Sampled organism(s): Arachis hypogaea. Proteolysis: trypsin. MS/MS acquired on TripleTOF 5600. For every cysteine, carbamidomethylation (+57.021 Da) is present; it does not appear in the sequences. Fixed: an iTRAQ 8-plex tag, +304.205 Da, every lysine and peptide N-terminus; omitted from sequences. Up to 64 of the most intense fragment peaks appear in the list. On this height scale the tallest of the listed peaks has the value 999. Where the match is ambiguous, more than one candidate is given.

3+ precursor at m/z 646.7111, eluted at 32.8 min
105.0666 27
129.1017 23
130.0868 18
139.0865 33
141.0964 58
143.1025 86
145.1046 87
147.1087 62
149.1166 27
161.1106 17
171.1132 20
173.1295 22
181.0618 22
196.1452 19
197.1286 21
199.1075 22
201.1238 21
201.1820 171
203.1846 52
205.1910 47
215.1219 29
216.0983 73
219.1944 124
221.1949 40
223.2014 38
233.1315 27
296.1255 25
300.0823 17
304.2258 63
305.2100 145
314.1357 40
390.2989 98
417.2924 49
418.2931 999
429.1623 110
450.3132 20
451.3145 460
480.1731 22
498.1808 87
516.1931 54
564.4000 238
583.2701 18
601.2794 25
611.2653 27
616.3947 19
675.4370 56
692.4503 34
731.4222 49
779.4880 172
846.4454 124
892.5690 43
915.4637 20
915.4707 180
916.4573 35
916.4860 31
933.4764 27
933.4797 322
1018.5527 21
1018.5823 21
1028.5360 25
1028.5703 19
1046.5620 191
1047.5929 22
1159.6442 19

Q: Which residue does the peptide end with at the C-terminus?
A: Lysine (K)

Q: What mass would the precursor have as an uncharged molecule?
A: First m/z − 1.00728, then × 3: 1937.111 Da.

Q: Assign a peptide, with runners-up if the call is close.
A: LPTDDSLLSQIK (almost certain, 99%)

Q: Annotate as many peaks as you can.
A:
171.1132 PT-CO internal
199.1075 PT internal
201.1238 SL internal
216.0983 SQ internal
305.2100 cleaved tag
390.2989 a1
418.2931 b1
429.1623 PTDD internal
451.3145 y1
516.1931 PTDDS internal
564.4000 y2
616.3947 b3
675.4370 y3-NH3
692.4503 y3
731.4222 b4
779.4880 y4
846.4454 b5
892.5690 y5
915.4707 b6-H2O
933.4797 b6
1028.5360 b7-H2O
1046.5620 b7
1159.6442 b8

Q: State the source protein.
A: Eukaryotic translation initiation factor 5A (Ahy_B01g056772, A0A445AZP6), residues 117 to 128.

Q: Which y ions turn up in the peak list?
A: y1, y2, y3, y4 and y5.

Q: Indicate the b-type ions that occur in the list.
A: b1, b3, b4, b5, b6, b7 and b8.